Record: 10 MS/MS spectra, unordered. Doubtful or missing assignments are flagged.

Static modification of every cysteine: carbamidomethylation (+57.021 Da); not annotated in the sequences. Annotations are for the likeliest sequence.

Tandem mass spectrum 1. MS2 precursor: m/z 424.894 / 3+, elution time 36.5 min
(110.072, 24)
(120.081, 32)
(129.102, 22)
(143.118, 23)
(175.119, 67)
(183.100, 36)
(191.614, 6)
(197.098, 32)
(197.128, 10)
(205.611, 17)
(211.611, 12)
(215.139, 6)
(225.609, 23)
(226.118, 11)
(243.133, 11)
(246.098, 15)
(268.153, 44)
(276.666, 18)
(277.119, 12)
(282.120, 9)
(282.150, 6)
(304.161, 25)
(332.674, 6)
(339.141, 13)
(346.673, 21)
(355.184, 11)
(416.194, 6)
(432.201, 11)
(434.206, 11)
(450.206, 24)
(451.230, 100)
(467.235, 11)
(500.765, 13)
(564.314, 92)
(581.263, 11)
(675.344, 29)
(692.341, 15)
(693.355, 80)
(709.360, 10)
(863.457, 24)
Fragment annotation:
175.119 → y1 +R
304.161 → y2 +Q[Deamidated]
451.230 → y3 +F
226.118 → y3^2+
564.314 → y4 +I
693.355 → y5 +E
863.457 → y7 +GL
500.765 → y8^2+ +H
205.611 → b4^2+
467.235 → b5 +G
709.360 → b7 +LE
355.184 → b7^2+
434.206 → y3-NH3
675.344 → y5-H2O
197.098 → b4-NH3^2+
450.206 → b5-NH3
225.609 → b5-NH3^2+
282.150 → b6-NH3^2+
692.341 → b7-NH3
346.673 → b7-NH3^2+
215.139 → int(LE-CO)
243.133 → int(LE)
277.119 → int(FQ[Deamidated])
282.120 → int(GSH)
339.141 → int(GSHG)
110.072 → immonium H
120.081 → immonium F
Leading candidate: KGSHGLEIFQ[Deamidated]R
Confidence: 99%
Share of listed intensity explained: 77%

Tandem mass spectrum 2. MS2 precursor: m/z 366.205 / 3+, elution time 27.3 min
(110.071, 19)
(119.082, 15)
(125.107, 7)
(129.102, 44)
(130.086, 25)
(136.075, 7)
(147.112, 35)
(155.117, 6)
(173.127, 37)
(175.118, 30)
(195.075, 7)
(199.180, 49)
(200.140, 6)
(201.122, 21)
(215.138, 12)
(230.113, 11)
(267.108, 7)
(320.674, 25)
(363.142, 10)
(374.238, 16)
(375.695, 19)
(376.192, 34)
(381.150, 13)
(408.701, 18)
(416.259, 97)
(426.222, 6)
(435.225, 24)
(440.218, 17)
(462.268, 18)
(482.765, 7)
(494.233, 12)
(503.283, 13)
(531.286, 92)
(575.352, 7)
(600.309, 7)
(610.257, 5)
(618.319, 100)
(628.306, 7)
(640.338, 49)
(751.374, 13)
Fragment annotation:
147.112 → y1 +K
374.238 → y3 +NI
503.283 → y4 +E
640.338 → y5 +H
320.674 → y5^2+
435.225 → y7^2+ +TQ
129.102 → y1-H2O
130.086 → y1-NH3
751.374 → y6-NH3
375.695 → y6-H2O^2+
376.192 → y6-NH3^2+
426.222 → y7-H2O^2+
482.765 → y8-H2O^2+
199.180 → a2
363.142 → int(HEN-H2O)
381.150 → int(HEN)
494.233 → int(HENI)
110.071 → immonium H
Leading candidate: LLTQHENIK picked at isotope +1
Confidence: 85%
Next best: other, probability 15%
Share of listed intensity explained: 44%

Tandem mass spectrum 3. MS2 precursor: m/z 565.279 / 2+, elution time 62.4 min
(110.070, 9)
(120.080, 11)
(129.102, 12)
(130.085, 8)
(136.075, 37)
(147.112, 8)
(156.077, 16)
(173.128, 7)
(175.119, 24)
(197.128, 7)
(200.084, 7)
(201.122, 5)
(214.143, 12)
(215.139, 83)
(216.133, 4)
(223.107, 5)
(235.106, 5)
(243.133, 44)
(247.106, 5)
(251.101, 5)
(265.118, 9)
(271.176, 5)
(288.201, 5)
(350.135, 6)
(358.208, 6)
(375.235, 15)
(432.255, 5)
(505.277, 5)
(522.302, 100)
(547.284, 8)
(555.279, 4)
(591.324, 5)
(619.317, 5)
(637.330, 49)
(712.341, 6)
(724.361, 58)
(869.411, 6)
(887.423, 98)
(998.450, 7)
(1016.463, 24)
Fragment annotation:
175.119 → y1 +R
288.201 → y2 +I
375.235 → y3 +S
522.302 → y4 +F
637.330 → y5 +N[Deamidated]
724.361 → y6 +S
887.423 → y7 +Y
1016.463 → y8 +E
243.133 → b2 +LE
271.176 → y2-NH3
358.208 → y3-NH3
505.277 → y4-NH3
619.317 → y5-H2O
869.411 → y7-H2O
998.450 → y8-H2O
215.139 → a2
173.128 → int(SI-CO)
201.122 → int(SI)
223.107 → int(YS-CO)
235.106 → int(FS)
251.101 → int(YS)
350.135 → int(SN[Deamidated]F)
120.080 → immonium F
136.075 → immonium Y
Leading candidate: LEYSN[Deamidated]FSIR
Confidence: 99%
Share of listed intensity explained: 83%

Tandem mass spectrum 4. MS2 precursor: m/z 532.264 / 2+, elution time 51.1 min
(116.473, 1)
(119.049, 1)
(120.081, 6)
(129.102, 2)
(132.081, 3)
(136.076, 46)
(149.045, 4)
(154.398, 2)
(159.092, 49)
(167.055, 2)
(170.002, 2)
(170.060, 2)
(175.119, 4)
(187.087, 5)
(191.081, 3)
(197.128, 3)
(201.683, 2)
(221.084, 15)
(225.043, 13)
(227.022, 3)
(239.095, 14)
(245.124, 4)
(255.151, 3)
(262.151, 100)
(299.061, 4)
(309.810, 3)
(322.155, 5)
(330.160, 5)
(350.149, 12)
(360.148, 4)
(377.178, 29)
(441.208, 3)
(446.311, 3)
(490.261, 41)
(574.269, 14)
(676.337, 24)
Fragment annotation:
175.119 → y1 +R
262.151 → y2 +S
377.178 → y3 +D
490.261 → y4 +I
676.337 → y5 +W
574.269 → b4
245.124 → y2-NH3
360.148 → y3-NH3
330.160 → y5-NH3^2+
197.128 → a2
322.155 → int(YW-CO)
350.149 → int(YW)
136.076 → immonium Y
159.092 → immonium W
Leading candidate: [Gln->pyro-Glu]-QLYWIDSR
Confidence: 99%
Share of listed intensity explained: 78%

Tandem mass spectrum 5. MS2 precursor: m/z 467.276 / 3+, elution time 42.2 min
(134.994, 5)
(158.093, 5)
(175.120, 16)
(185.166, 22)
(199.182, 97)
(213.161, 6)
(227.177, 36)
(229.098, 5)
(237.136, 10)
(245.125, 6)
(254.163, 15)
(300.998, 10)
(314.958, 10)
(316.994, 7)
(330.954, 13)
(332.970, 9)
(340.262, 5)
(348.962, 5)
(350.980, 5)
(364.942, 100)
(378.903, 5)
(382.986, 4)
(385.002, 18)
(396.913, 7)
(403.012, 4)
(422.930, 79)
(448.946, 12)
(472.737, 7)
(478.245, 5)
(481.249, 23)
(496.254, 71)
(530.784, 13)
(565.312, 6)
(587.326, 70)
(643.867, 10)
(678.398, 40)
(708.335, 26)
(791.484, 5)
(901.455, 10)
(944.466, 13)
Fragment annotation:
175.120 → y1 +R
496.254 → y4 +YAS
708.335 → y6 +PD
481.249 → y8^2+ +PR
530.784 → y9^2+ +V
587.326 → y10^2+ +L
643.867 → y11^2+ +I
227.177 → b2 +II
340.262 → b3 +L
158.093 → y1-NH3
245.125 → y2-NH3
478.245 → y4-H2O
944.466 → y8-NH3
472.737 → y8-NH3^2+
199.182 → a2
185.166 → int(LV-CO)
213.161 → int(LV)
254.163 → int(PR)
Leading candidate: IILVPRPDYASR
Confidence: 99%
Share of listed intensity explained: 55%

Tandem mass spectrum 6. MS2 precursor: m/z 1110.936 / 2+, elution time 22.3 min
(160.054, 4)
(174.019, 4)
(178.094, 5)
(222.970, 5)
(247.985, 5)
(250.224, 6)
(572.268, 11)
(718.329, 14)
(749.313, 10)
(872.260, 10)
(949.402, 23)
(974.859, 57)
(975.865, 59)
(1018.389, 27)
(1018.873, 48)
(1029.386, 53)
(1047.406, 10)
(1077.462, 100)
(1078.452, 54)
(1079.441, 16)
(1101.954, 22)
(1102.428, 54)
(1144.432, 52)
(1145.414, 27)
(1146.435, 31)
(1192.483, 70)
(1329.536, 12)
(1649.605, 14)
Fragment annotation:
718.329 → y7
949.402 → y9 +CA
1077.462 → y10 +Q
1192.483 → y11 +N[Deamidated]
1329.536 → y12 +H
1649.605 → y14 +CC
974.859 → y17^2+ +PSD
1018.389 → y18^2+ +S
572.268 → b6
1029.386 → b9 +CCH
1144.432 → b10 +N[Deamidated]
1102.428 → prec-NH3^2+
Leading candidate: GKSPSDCCHN[Deamidated]QCAAGCTGPR
Confidence: 85%
Next best: GKSPSDCCHNQ[Deamidated]CAAGCTGPR, probability 5%
Share of listed intensity explained: 61%

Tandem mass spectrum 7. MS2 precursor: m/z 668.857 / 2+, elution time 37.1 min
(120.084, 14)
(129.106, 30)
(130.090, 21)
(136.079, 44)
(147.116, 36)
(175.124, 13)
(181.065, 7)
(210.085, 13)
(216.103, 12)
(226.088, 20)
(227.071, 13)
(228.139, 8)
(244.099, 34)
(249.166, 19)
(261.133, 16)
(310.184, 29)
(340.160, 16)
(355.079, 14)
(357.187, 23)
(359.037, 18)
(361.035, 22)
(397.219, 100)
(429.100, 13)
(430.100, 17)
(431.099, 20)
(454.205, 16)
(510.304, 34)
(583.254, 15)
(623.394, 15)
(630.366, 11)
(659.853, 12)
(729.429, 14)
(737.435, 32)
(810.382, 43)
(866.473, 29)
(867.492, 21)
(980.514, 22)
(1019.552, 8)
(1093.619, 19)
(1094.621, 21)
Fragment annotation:
1093.619 → y9
659.853 → prec-H2O^2+
1094.621 → y9 iso1
Leading candidate: QDLNKN[Deamidated]LISYK
Confidence: 35%
Next best: QDLN[Deamidated]KNLISYK, probability 25%; other, probability 40%

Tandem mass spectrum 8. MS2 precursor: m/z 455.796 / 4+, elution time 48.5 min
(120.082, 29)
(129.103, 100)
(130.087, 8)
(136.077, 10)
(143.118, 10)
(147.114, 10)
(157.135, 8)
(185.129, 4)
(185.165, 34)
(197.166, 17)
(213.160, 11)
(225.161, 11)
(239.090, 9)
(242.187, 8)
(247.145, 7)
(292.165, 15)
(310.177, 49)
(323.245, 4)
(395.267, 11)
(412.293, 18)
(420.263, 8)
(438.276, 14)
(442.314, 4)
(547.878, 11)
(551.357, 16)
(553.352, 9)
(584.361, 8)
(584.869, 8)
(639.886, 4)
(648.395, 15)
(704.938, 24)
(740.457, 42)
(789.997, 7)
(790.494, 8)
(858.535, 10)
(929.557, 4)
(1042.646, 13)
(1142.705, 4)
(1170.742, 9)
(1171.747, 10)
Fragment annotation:
147.114 → y1 +K
310.177 → y2 +Y
438.276 → y3 +K
551.357 → y4 +I
584.361 → y9^2+
648.395 → y10^2+ +Q
704.938 → y11^2+ +L
740.457 → y12^2+ +A
789.997 → y13^2+ +V
242.187 → b2 +KL
412.293 → b4 +VA
129.103 → y1-H2O
130.087 → y1-NH3
292.165 → y2-H2O
420.263 → y3-H2O
639.886 → y10-NH3^2+
225.161 → b2-NH3
323.245 → b3-H2O
395.267 → b4-NH3
553.352 → b10-NH3^2+
157.135 → int(AL-CO)
185.129 → int(AL)
185.165 → int(LV-CO)
213.160 → int(LV)
120.082 → immonium F
136.077 → immonium Y
790.494 → y13^2+ iso1
Leading candidate: KLVALQLRSIFIKYK
Confidence: 99%
Share of listed intensity explained: 81%

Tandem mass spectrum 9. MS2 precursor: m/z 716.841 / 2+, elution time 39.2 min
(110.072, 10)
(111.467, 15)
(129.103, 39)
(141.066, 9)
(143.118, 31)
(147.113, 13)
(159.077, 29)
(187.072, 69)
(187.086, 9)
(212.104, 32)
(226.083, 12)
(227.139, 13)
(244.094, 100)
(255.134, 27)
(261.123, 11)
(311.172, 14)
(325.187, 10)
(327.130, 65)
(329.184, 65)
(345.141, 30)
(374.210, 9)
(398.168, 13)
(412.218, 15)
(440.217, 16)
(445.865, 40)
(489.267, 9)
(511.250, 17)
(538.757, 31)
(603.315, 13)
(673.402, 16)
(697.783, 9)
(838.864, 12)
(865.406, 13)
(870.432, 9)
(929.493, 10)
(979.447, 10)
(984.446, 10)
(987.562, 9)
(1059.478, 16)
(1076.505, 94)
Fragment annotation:
147.113 → y1 +K
489.267 → y4 +N[Deamidated]NI
603.315 → y5 +N
865.406 → y7 +FD
979.447 → y8 +N
1076.505 → y9 +P
538.757 → y9^2+
187.072 → b2 +GE
244.094 → b3 +G
129.103 → y1-H2O
1059.478 → y9-NH3
226.083 → b3-H2O
159.077 → a2
212.104 → int(PN)
325.187 → int(LPN)
Leading candidate: GEGLPNFDNN[Deamidated]NIK
Confidence: 60%
Next best: GEGLPNFDNNN[Deamidated]IK, probability 30%; GEGLPNFDN[Deamidated]NNIK, probability 5%

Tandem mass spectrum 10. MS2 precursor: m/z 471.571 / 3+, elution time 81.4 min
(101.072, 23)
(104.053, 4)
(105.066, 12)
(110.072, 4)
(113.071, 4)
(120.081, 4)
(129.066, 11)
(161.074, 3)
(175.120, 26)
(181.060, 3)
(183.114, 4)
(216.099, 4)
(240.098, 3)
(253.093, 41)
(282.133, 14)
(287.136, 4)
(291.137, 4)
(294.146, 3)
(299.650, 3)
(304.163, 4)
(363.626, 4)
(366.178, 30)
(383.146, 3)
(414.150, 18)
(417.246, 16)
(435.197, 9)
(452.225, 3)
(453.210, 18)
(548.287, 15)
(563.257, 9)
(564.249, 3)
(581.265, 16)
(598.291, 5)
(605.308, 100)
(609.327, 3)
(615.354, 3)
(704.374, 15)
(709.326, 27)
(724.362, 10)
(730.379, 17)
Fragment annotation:
175.120 → y1 +R
304.163 → y2 +E
417.246 → y3 +L
548.287 → y4 +M
605.308 → y5 +G
704.374 → y6 +V
253.093 → b2 +DH
366.178 → b3 +L
453.210 → b4 +S
581.265 → b5 +Q
291.137 → b5^2+
709.326 → b6 +Q
287.136 → y2-NH3
435.197 → b4-H2O
563.257 → b5-H2O
282.133 → b5-H2O^2+
216.099 → int(SQ)
101.072 → immonium Q
104.053 → immonium M
110.072 → immonium H
Leading candidate: DHLSQQVGMLER
Confidence: 99%
Share of listed intensity explained: 76%

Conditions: The specimen is from Homo sapiens. The digesting enzyme was trypsin. Peptide fragmentation: HCD.